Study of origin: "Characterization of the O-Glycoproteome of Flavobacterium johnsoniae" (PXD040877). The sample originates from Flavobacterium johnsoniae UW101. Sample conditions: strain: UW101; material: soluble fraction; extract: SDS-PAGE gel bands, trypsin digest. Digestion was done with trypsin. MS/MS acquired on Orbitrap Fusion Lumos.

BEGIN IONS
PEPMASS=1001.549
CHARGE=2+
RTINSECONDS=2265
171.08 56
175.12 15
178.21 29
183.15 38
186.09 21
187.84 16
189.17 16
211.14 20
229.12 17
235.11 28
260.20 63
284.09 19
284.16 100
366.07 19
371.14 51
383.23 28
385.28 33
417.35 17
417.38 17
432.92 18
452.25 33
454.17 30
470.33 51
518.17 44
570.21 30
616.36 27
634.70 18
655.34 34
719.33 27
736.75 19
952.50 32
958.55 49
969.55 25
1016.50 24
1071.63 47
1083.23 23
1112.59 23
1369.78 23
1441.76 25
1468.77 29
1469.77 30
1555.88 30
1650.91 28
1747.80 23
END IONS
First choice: [Delta:H(2)C(2)]-SGLVSVTM[Oxidation]ARPYVEPILK - low
Fragment ions:
b2: 171.08
y2: 260.20
b3: 284.16
b4: 383.23
b5-18: 452.25
y4: 470.33
y8: 958.55
precursor-64^2+: 969.55
y12-64: 1369.78
b14-64: 1468.77
b14-64 M+1: 1469.77
y14-64: 1555.88